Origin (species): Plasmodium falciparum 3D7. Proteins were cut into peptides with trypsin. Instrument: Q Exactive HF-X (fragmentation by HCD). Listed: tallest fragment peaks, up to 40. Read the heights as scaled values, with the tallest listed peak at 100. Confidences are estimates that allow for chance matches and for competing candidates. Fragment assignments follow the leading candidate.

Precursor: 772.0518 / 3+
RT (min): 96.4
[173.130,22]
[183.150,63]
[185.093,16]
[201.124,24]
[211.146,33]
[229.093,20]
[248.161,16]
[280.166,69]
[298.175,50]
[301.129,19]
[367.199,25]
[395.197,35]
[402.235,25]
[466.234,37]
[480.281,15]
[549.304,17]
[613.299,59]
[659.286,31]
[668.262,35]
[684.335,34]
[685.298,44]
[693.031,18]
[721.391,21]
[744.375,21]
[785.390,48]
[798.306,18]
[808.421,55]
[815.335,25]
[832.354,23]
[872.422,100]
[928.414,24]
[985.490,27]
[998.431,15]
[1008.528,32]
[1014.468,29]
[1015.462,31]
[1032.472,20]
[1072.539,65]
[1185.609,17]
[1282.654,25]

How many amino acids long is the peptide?
It has 21 residues.

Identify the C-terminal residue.
The residue is lysine (K).

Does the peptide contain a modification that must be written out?
Yes, the peptide is modified: oxidation on M19.

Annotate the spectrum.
{"872.422": "y8", "280.166": "int(LSP-H2O)", "1072.539": "y10", "183.150": "int(PL-CO)", "613.299": "y5", "808.421": "y8-CH4SO", "298.175": "int(LSP)", "785.390": "y7", "685.298": "b6", "466.234": "y4", "395.197": "y3", "668.262": "b6-NH3", "684.335": "y6", "211.146": "int(PL)", "1015.462": "b9-NH3", "1014.468": "b9-H2O", "985.490": "y9", "402.235": "y4-CH4SO", "1282.654": "y12", "815.335": "b7-NH3", "928.414": "b8-NH3", "201.124": "int(LS)", "832.354": "b7", "173.130": "int(LS-CO)", "721.391": "y7-CH4SO", "1032.472": "b9", "229.093": "b2", "549.304": "y5-CH4SO", "1185.609": "y11", "185.093": "int(SP)", "248.161": "y2"}

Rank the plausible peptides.
NNNDNIFLSPLSISTAFAM(ox)TK
Confidence: confident
Other candidates: -

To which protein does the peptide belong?
Antithrombin-III (SERPINC1, P41361, Bos taurus), residues 104 to 124.

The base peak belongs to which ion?
The ion y8 accounts for m/z 872.422: the last 8 residues (STAFAMTK), charge 1+.

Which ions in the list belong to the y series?
y2, y3, y4, y5, y6, y7, y8, y9, y10, y11 and y12.

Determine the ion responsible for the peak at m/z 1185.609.
mz=1185.609; ion=y11; description=the last 11 residues (LSISTAFAMTK), charge 1+